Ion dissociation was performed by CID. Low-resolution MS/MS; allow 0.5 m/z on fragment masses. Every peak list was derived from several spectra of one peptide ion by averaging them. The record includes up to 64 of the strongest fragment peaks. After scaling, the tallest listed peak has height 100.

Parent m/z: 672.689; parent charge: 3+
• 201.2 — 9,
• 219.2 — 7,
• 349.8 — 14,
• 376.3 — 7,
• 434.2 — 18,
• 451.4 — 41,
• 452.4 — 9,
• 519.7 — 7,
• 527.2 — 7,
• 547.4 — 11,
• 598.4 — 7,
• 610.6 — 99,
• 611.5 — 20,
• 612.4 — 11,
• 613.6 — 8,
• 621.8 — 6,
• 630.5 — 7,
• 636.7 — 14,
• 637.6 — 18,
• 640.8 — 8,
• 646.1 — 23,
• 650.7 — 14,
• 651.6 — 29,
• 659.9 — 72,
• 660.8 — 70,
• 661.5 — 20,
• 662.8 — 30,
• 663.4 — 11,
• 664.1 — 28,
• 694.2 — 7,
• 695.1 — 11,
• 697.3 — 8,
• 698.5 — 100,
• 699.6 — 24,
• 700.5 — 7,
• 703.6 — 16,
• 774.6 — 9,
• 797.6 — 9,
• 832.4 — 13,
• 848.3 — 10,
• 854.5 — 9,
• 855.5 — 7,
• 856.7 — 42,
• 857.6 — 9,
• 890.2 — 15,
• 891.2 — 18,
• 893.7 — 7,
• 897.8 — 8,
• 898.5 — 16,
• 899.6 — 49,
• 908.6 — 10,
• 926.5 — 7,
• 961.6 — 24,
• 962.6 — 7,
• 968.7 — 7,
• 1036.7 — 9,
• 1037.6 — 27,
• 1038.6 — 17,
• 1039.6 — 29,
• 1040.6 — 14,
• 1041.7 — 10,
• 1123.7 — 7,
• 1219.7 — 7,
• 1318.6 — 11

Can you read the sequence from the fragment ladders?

The precursor sits at m/z 672.689 with charge 3+, so the neutral mass is 2015.045 Da.

The y ions, taken from the C-terminus, build up from water plus a proton (19.018):
y1 451.4: +432.4 = K(+304.21)
y ion 611.5: +160.1 = possibly C + G
y ion 698.5: +87.0 = S
y ion 797.6: +99.1 = V
y ion 854.5: +56.9 = G
y ion 968.7: +114.2 = N
Last y -> MH+ (whole peptide): 1047.4 = unidentified residues

Starting from a proton (1.007), the b series reads from the N-terminus:
b1 434.2: +433.2 = E with the terminal +304.21
b2 547.4: +113.2 = L/I
b ion 832.4: +285.0 = possibly E + R, or V + W
b ion 961.6: +129.2 = E
b ion 1219.7: +258.1 = maybe E + E
b ion 1318.6: +98.9 = V
Whole peptide (MH+, less water) minus the last b ion: 679.4 = unidentified residues

Between the cleavages of b 961.6 and y 968.7, by the precursor mass: 86.8 = S

Reading, N- to C-terminus: (+304.21)-EL[285.0]ESNGVS[160.1]K(+304.21) (unresolved stretches are given as masses). L = Leu or Ile.

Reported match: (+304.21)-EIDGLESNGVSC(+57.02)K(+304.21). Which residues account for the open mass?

Gap 285.0 -> DGL (285.132)
Gap 160.1 -> C(+57.02) (160.031)
The whole peptide comes to 2015.045 Da, against 2015.045 measured.

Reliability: 99%
Fragment assignments: y3^2+ = 349.8, b1 = 434.2, y1 = 451.4, y1 iso1 = 452.4, b2 = 547.4, b9^2+ = 610.6, y2 = 611.5, b10^2+ = 659.9, y3 = 698.5, y3 iso1 = 699.6, b11^2+ = 703.6, b12-H2O^2+ = 774.6, y4 = 797.6, b5 = 832.4, y5 = 854.5, b6 = 961.6, b6 iso1 = 962.6, y6 = 968.7, y7-H2O = 1037.6, y7-H2O iso1 = 1038.6, b9 = 1219.7, b10 = 1318.6